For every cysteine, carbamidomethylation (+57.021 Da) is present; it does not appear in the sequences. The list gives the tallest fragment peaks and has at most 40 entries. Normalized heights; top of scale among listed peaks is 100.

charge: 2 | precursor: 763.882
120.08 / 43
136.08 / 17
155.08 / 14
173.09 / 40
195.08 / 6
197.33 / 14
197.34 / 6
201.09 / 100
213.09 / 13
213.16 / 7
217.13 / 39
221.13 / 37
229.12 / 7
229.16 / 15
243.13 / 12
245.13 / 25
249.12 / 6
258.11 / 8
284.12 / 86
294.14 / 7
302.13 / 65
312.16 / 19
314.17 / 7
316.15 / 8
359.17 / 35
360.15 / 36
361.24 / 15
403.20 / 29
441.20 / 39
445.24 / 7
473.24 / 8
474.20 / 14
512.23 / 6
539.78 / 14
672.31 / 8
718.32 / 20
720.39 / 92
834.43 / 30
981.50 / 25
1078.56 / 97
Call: AETFPFNPFDLTK
Probability correct: 0.99
Monoisotopic mass: 1525.7453 Da | Matched intensity: 77% | Cleavages seen: 7 of 12 | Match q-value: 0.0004 | Protein: Catalase (CAT, P04040) | Protein positions: 289-301 | Taxon: Homo sapiens | Specificity: one end was not made by the enzyme | Order taken from the database: A1-E2, P8-D10, L11-K13
Assignments:
| m/z | ion |
|---|---|
| 361.24 | y3 |
| 720.39 | y6 |
| 834.43 | y7 |
| 981.50 | y8 |
| 1078.56 | y9 |
| 539.78 | y9^2 |
| 201.09 | b2 |
| 302.13 | b3 |
| 284.12 | b3-18 |
| 173.09 | a2 |
| 217.13 | internal FP-28 |
| 221.13 | internal TF-28 |
| 229.12 | internal DL |
| 245.13 | internal FP |
| 249.12 | internal TF |
| 359.17 | internal PFN |
| 360.15 | internal PFD |
| 473.24 | internal PFDL |
| 474.20 | internal NPFD |
| 718.32 | internal PFNPFD |
| 120.08 | imm F |

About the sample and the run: The biological material was derived from Homo sapiens. Recorded for this sample: material: sputum. Protein digestion was performed with trypsin. Note that the instrument was Q Exactive HF.